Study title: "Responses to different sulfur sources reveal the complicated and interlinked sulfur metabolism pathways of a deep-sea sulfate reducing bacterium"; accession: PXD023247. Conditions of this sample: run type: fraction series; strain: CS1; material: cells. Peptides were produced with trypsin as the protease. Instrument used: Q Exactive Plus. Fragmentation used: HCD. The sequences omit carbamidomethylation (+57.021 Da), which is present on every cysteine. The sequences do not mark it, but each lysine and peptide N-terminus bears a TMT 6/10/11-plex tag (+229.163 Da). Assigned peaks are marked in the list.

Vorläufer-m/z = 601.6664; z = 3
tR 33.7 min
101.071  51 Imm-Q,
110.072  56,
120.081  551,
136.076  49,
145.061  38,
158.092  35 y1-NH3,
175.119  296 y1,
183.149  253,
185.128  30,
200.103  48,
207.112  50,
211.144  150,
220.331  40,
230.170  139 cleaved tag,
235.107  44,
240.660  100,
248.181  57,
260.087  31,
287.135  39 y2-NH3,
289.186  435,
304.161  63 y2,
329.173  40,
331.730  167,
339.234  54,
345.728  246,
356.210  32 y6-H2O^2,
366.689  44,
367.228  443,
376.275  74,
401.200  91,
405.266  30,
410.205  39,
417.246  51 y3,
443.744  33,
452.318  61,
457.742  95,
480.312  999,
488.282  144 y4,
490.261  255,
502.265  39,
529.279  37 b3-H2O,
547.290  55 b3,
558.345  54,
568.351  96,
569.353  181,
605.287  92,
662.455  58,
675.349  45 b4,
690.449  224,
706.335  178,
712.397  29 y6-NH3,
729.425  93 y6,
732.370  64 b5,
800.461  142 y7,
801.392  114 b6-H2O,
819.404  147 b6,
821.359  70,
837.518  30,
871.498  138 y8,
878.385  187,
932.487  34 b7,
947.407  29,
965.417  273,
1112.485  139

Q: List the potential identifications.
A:
* ESTQGSLAAQIALER - 99%

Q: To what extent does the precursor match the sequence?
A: We calculate m/z 601.6652, so the error is +2.0 ppm.

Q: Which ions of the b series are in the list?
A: b3, b4, b5, b6 and b7.

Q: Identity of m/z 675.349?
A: mz=675.349; ion=b4; description=the first 4 residues (ESTQ), charge 1+

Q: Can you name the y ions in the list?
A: y1, y2, y3, y4, y6, y7 and y8.